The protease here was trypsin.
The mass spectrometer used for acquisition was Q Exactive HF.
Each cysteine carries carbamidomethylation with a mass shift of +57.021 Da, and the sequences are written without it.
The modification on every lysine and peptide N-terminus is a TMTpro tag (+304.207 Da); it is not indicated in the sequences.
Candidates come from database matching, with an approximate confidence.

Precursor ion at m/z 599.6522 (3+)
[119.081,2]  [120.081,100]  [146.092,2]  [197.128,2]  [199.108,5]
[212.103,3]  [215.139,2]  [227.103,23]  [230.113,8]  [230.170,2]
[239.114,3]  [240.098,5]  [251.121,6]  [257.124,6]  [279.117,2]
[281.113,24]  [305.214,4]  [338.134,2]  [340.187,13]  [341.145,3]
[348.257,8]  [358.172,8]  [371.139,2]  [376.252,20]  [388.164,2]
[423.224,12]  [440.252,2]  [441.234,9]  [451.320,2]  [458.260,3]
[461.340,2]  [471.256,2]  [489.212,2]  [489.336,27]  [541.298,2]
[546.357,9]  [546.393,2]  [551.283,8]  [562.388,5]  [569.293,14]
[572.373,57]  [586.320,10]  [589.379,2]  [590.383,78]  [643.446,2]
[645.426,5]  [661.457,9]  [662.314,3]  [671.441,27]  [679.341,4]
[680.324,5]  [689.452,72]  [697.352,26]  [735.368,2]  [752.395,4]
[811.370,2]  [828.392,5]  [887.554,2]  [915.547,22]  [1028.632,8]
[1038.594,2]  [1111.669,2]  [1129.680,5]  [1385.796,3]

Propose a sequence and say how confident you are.
ALTVPELTQQMFD [near certain]

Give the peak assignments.
- F immonium, 120.081
- int(VP), 197.128
- int(PE-CO), 199.108
- int(TQ-H2O), 212.103
- int(LT), 215.139
- int(PE), 227.103
- int(TQ), 230.113
- int(MF-CO), 251.121
- int(QQ), 257.124
- int(MF), 279.117
- y2, 281.113
- cleaved tag, 305.214
- int(PEL), 340.187
- a1, 348.257
- int(TQQ), 358.172
- b1, 376.252
- int(QQM), 388.164
- int(PELT), 441.234
- a2, 461.340
- int(LTQQ), 471.256
- int(TQQM), 489.212
- b2, 489.336
- a3, 562.388
- int(PELTQ), 569.293
- b3-H2O, 572.373
- b3, 590.383
- a4, 661.457
- b4-H2O, 671.441
- b4, 689.452
- int(PELTQQ), 697.352
- a6, 887.554
- b6, 915.547
- b7, 1028.632
- b8-H2O, 1111.669
- b8, 1129.680
- b10, 1385.796